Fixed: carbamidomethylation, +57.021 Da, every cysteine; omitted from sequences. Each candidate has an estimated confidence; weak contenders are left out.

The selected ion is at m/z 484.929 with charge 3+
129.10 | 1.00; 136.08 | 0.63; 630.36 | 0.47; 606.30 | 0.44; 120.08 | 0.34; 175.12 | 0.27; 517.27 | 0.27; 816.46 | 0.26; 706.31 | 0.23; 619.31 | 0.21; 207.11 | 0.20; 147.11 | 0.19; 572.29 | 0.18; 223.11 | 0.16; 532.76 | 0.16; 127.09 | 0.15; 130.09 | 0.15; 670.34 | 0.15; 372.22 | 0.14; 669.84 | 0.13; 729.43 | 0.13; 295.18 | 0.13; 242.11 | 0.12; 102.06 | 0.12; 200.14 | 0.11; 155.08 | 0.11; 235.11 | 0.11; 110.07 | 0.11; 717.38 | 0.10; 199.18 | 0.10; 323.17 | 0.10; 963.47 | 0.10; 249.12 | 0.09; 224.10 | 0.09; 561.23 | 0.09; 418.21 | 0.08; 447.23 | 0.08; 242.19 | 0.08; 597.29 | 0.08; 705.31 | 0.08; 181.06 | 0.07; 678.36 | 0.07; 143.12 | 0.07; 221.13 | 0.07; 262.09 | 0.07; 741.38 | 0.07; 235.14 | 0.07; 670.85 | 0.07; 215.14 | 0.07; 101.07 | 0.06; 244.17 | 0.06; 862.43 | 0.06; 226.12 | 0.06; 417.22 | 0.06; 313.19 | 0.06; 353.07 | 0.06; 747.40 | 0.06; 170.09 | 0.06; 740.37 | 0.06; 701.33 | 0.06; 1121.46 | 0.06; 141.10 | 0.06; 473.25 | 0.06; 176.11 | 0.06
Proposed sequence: LKFTTDSEEKVR
Match probability: 99%
Modified residues: none | Theoretical neutral mass: 1451.7620 Da | Bond coverage: 7 of 11 | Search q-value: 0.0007 | From protein: 5'-3' exoribonuclease 1 (XRN1, P22147) | Organism: Saccharomyces cerevisiae
Fragment matches:
immonium E	102.06
immonium F	120.08
y1	175.12
b2	242.19
b3-NH3	372.22
y11^3	447.23
y9^2	532.76
y10-H2O^2	597.29
y10^2	606.30
y11^2	670.34
y6	747.40
y7	862.43
y8	963.47
Likely co-fragmented peptide: GPSVIVNER, charge 2, m/z 485.77; its peaks: b2 155.08, b3 242.11, y3 418.21, y4 517.27, y5 630.36, y6 729.43, y7 816.46

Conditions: organism=Saccharomyces cerevisiae. Digested with trypsin. MS/MS on Q Exactive, fragmentation by HCD.